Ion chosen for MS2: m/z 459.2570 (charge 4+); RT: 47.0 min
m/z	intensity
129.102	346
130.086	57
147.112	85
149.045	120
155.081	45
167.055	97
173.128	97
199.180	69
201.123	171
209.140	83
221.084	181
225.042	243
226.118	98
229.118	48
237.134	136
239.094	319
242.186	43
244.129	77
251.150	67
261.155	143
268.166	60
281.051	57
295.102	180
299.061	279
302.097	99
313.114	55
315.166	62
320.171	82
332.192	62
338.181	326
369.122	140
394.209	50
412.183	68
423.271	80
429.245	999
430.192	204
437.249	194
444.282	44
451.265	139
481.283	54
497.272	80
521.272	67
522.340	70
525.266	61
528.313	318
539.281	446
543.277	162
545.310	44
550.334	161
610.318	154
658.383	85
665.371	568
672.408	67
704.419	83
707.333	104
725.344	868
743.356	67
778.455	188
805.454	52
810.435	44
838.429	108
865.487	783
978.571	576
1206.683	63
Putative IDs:
1) EAIKDADIISLHVPANK 99%
Chemical formula: C81H136N22O26
Matched intensity: 71%
Bonds covered: 12 of 16
Measured neutral mass: 1832.999 Da
Peak labels: 129.102 = y1-18; 130.086 = y1-17; 147.112 = y1; 173.128 = int. IS-28; 201.123 = int. IS; 209.140 = int. HV-28; 229.118 = int. DI; 237.134 = int. HV; 242.186 = int. IK; 244.129 = y2-17; 251.150 = int. LH; 261.155 = y2; 268.166 = int. VPA; 302.097 = int. DAD; 315.166 = y3-17; 320.171 = int. SLH-18; 332.192 = y3; 338.181 = int. SLH; 429.245 = y4; 430.192 = int. KDAD; 437.249 = int. SLHV; 451.265 = int. ISLH; 528.313 = y5; 539.281 = b5-18; 545.310 = y15^3; 610.318 = b6-18; 665.371 = y6; 725.344 = b7-18; 743.356 = b7; 778.455 = y7; 838.429 = b8-18; 865.487 = y8; 978.571 = y9; 1206.683 = y11

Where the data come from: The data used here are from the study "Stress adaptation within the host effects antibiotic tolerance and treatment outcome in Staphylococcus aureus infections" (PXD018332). This one is from Staphylococcus aureus. Conditions of this sample: extract: insoluble protein fraction, trypsin digest. Digestion of the proteins employed trypsin. Analysis was carried out on Q Exactive.